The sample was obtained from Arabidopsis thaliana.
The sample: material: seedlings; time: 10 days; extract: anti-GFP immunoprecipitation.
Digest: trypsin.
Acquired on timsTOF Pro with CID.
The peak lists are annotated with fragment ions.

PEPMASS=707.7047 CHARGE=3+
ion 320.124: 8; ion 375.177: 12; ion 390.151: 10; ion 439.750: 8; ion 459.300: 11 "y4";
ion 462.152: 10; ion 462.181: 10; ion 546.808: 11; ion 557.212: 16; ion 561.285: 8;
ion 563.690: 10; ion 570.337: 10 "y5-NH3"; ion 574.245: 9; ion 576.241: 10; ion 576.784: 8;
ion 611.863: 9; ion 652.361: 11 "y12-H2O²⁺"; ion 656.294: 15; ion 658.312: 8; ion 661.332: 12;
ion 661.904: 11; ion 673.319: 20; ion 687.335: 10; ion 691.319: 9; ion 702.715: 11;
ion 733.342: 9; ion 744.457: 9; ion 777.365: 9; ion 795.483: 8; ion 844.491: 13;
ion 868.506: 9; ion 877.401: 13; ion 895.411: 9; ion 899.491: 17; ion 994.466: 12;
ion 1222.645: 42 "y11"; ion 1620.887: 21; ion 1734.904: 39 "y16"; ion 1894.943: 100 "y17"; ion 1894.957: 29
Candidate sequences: {"LLC(+57.02)DNALVFAC(+57.02)TVGQKPSK": "probable, 90%"}
Mods: carbamidomethylation on C3 and carbamidomethylation on C11; Formula: C92H153N25O28S2; Calculated monoisotopic mass: 2120.0758 Da; Mass error: +7.7 ppm; Protein: Probable alpha,alpha-trehalose-phosphate synthase [UDP-forming] 7 (TPS7, Q9LMI0); Position in protein: 797-815; Order not fixed by the main ion series: D4-V8, F9-Q15, K16-K19